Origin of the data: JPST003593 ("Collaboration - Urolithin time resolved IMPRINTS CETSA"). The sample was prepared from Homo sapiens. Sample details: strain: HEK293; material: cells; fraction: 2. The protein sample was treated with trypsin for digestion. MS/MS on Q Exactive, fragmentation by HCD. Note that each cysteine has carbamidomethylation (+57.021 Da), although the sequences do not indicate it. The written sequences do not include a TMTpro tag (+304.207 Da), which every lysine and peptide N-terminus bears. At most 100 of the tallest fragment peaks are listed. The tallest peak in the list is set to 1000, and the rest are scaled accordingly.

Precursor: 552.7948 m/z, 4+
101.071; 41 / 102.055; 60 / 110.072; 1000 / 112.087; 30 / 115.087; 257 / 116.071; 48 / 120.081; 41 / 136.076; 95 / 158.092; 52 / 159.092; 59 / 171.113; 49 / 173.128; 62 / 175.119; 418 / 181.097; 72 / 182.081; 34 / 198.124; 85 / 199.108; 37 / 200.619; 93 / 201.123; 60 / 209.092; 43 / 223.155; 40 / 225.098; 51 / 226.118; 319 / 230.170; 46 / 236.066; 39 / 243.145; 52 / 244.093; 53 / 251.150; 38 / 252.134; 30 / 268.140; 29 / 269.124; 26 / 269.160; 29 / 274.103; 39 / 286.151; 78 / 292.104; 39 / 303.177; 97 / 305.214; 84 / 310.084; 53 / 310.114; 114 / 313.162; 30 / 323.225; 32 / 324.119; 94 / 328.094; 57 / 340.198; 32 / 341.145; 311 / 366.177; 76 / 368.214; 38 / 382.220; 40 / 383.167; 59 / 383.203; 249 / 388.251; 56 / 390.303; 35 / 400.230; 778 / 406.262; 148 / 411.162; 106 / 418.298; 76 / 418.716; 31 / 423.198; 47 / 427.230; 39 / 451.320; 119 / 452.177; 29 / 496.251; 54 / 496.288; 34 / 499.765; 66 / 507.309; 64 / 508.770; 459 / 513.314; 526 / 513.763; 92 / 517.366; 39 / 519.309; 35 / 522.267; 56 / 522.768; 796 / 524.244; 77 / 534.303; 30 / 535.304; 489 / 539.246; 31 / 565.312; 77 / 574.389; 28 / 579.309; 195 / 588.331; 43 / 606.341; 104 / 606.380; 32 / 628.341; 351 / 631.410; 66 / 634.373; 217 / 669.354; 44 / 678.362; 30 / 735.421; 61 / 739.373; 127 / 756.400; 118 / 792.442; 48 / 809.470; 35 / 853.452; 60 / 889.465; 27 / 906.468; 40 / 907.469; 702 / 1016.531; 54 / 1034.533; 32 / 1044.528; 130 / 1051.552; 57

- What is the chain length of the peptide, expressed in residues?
  Residue count: 17.

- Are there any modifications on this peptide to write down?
  No, none.

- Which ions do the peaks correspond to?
  m/z 175.119: y1 +R
m/z 303.177: y2 +Q
m/z 400.230: y3 +P
m/z 200.619: y3++
m/z 513.314: y4 +L
m/z 628.341: y5 +D
m/z 756.400: y6 +Q
m/z 853.452: y7 +P
m/z 427.230: y7++
m/z 1051.552: y9 +PT
m/z 406.262: b1 +T
m/z 535.304: b2 +E
m/z 634.373: b3 +V
m/z 735.421: b4 +T
m/z 792.442: b5 +G
m/z 907.469: b6 +D
m/z 1044.528: b7 +H
m/z 522.768: b7++
m/z 579.309: b8++ +I
m/z 678.362: b10++ +PT
m/z 158.092: y1-NH3
m/z 286.151: y2-NH3
m/z 382.220: y3-H2O
m/z 383.203: y3-NH3
m/z 496.288: y4-NH3
m/z 739.373: y6-NH3
m/z 418.716: y7-NH3++
m/z 1034.533: y9-NH3
m/z 889.465: b6-H2O
m/z 513.763: b7-H2O++
m/z 669.354: b10-H2O++
m/z 507.309: a2
m/z 606.380: a3
m/z 1016.531: a7
m/z 171.113: int. PT-CO
m/z 173.128: int. VT-CO
m/z 181.097: int. PT-H2O
m/z 198.124: int. PQ-CO
m/z 199.108: int. PT
m/z 201.123: int. VT
m/z 223.155: int. HI-CO
m/z 226.118: int. PQ
m/z 244.093: int. QD
m/z 251.150: int. HI
m/z 274.103: int. TGD
m/z 310.114: int. GDH
m/z 341.145: int. PQD
m/z 366.177: int. DHI
m/z 411.162: int. TGDH
m/z 423.198: int. GDHI
m/z 539.246: int. PTPQD
m/z 101.071: immonium Q
m/z 102.055: immonium E
m/z 110.072: immonium H
m/z 112.087: immonium R-NH3
m/z 305.214: whole tag

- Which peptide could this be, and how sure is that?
  TEVTGDHIPTPQDLPQR, high, 99%

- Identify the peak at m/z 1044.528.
  That's b7 at m/z 1044.528, in other words the first 7 residues (TEVTGDH), charge 1+.